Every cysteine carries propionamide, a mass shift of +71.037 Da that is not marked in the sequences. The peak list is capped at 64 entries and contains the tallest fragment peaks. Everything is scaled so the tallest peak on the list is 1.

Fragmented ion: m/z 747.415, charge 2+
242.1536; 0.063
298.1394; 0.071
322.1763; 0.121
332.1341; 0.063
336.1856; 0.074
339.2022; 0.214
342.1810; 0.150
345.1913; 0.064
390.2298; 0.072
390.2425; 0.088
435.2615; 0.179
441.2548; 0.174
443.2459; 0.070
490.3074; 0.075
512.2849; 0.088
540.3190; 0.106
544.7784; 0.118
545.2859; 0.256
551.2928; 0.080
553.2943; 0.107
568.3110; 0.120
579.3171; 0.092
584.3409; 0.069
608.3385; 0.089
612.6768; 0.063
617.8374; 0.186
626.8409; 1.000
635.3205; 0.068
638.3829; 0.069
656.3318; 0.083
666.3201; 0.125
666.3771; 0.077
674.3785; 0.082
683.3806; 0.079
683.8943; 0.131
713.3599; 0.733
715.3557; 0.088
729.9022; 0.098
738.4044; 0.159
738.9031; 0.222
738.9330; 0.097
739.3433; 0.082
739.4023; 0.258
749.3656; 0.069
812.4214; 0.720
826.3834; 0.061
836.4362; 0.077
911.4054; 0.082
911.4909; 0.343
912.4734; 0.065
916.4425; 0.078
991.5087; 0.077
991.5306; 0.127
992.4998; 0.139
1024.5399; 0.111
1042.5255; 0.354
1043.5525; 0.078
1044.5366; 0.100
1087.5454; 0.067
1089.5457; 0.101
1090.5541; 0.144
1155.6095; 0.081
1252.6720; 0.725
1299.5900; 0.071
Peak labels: y11^2 at 626.84, y6 at 713.36, y11 at 1252.67, y7 at 812.42, y9 at 1042.53, y8 at 911.49, precursor-17^2 13C at 739.40, precursor-17^2 at 738.90, b3 at 339.20, y11-18^2 at 617.84, b4-17 at 435.26, int. PIMV at 441.25, precursor-18^2 at 738.40, int. PIM at 342.18, b3-17 at 322.18, y9-18 at 1024.54, int. PIMVV at 540.32, b11-17^2 at 608.34, y5 at 656.33, y12-18^2 at 674.38, y10 at 1155.61, y12^2 at 683.38, y3 at 390.23, b10-17 at 1087.55, b2 at 242.15
Putative peptide: QLPIMVVGEHKDK
Estimated probability: 99%
Lower-ranked matches: none close
Formula: C66H112N18O19S | Theoretical neutral mass: 1492.8072 Da | Bond coverage: 9 of 12 | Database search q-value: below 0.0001 | Source protein: WD repeat-containing protein 47 (WDR47, O94967) | Protein positions: 878-890 | Order taken from the database: E9-H10, K11-K13

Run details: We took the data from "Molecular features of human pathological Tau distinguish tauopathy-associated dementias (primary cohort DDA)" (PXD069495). The sample derives from Homo sapiens. Recorded for this sample: material: cerebral cortex; clinical group: chronic traumatic encephalopathy; extract: sarkosyl-insoluble fraction. Protease: trypsin. Acquisition was done on timsTOF Pro.